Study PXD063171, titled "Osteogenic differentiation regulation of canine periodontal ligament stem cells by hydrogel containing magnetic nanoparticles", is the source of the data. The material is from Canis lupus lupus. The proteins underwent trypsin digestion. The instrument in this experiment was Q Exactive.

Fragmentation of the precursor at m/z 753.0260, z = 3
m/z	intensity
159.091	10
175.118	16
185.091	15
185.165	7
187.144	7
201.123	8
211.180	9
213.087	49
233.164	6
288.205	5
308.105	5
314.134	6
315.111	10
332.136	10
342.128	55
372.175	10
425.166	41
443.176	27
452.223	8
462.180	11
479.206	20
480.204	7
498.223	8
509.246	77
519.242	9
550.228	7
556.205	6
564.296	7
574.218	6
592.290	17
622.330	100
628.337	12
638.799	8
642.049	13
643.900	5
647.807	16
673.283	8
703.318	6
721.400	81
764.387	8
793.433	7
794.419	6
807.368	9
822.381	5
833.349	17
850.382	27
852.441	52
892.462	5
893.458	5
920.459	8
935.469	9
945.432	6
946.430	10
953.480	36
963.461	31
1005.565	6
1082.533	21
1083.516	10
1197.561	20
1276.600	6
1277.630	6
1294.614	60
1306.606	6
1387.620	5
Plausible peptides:
1) (carb)-KC(cam)FIEEIPDETMVIGNYR - likely
2) K(carb)C(cam)FIEEIPDETMVIGNYR - unlikely
The doubt is over which residue is modified.
Identified fragments under the best match:
  622.330 y5
  721.400 y6
  509.246 y4
  1294.614 y11
  342.128 int PDE
  852.441 y7
  213.087 int PD
  953.480 y8
  963.461 b7
  850.382 b6
  443.176 int PDET
  1082.533 y9
  479.206 b3
  1197.561 y10
  592.290 b4
  833.349 b6-NH3
  647.807 y11 2+
  175.118 y1
  185.091 int PD-CO
  462.180 b3-NH3
  372.175 int IEE
  315.111 b2-NH3
  946.430 b7-NH3
  332.136 b2
  935.469 y8-H2O
  519.242 int FIEE
  673.283 int PDETMV
  452.223 y3
  638.799 y11-H2O 2+
  564.296 a4
  550.228 int C(cam)FIE
  703.318 b11 2+
  574.218 int PDETM
  314.134 b2-H2O
  1276.600 y11-H2O
  945.432 b7-H2O
  1387.620 b11-H2O
  308.105 int C(cam)F
  822.381 a6